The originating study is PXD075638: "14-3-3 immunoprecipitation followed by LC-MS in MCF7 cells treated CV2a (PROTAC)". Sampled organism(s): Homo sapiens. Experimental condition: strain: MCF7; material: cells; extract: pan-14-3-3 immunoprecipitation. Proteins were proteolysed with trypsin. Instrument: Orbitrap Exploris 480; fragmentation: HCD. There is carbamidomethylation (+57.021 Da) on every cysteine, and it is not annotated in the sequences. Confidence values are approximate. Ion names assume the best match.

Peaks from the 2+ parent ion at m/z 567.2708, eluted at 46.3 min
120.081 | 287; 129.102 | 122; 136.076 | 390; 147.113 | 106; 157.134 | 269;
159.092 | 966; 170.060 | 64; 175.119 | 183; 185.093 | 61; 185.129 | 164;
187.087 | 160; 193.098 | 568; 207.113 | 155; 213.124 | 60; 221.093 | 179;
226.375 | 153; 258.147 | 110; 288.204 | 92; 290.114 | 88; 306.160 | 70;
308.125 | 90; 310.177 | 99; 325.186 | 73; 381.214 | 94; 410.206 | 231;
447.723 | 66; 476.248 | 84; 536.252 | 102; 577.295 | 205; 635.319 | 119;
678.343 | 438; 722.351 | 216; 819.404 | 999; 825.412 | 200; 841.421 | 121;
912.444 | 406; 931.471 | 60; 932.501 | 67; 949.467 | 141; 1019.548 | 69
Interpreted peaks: 175.12 = y1, 306.16 = y2, 536.25 = y4, 635.32 = y5, 722.35 = y6, 819.40 = y7, 410.21 = y7(2+), 159.09 = W immonium
Best candidate: GAWPSVTEMR 0.90
Calculated mass: 1132.5335 Da | Precursor mass error: -5.7 ppm | Explained intensity: 35% | Source protein: Rho guanine nucleotide exchange factor 17 (ARHGEF17, Q96PE2) | Species: Homo sapiens | Observed mass: 1132.527 Da
Another precursor seems to contribute: GYSFTTTAER/2 at m/z 566.77, with 221.09 = b2, 308.13 = b3, 476.25 = y4, 577.30 = y5, 678.34 = y6, 825.41 = y7, 912.44 = y8